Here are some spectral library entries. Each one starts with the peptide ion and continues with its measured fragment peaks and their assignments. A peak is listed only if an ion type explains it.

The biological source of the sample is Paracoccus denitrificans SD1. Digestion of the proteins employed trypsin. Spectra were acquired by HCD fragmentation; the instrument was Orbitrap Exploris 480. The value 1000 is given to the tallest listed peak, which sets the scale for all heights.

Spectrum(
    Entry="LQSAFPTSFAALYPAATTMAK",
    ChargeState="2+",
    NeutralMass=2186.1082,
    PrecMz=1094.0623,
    peak_list=[(216.098, 62, "QS internal"), (218.150, 40, "y2"), (225.123, 67, "b2-NH3"), (242.150, 346, "b2"), (261.124, 41, "YP internal"), (269.124, 47, "QSA-H2O internal"), (287.134, 67, "QSA internal"), (288.133, 44, "SAF-H2O internal"), (306.145, 252, "SAF internal"), (311.171, 117, "b3-H2O"), (329.181, 139, "b3"), (349.190, 45, "y3"), (382.208, 217, "b4-H2O"), (400.219, 147, "b4"), (419.228, 128, "AALY internal"), (433.207, 59, "y4-NH3"), (434.203, 106, "QSAF internal"), (450.238, 78, "y4"), (504.241, 72, "PTSFA internal"), (519.293, 148, "a5"), (529.277, 77, "b5-H2O"), (547.288, 111, "b5"), (551.287, 76, "y5"), (575.282, 114, "PTSFAA internal"), (622.325, 59, "y6"), (790.412, 1000, "y8"), (820.919, 68, "y16^2"), (894.457, 69, "y17^2"), (953.475, 487, "y9"), (1066.559, 236, "y10"), (1137.598, 278, "y11"), (1208.633, 272, "y12"), (1355.700, 136, "y13"), (1442.735, 134, "y14"), (1543.778, 75, "y15"), (1622.824, 54, "y16-H2O"), (1640.838, 988, "y16"), (1787.907, 88, "y17")]
)
Est. probability: 99%

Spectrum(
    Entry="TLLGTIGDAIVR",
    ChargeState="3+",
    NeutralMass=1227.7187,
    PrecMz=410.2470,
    peak_list=[(86.097, 1000, "imm. L/I"), (145.061, 41, "GD-CO internal"), (159.077, 29, "GT internal"), (173.055, 85, "GD internal"), (175.120, 178, "y1"), (187.144, 424, "a2"), (197.130, 28, "b2-H2O"), (215.139, 206, "b2"), (244.093, 35, "GDA internal"), (254.150, 160, "LGT-H2O internal"), (257.161, 34, "y2-NH3"), (272.161, 51, "LGT internal"), (274.188, 347, "y2"), (385.243, 28, "b4"), (387.271, 258, "y3"), (458.308, 375, "y4"), (468.283, 136, "b5-H2O"), (486.290, 109, "b5"), (573.334, 200, "y5"), (630.356, 462, "y6")]
)
Est. probability: 95%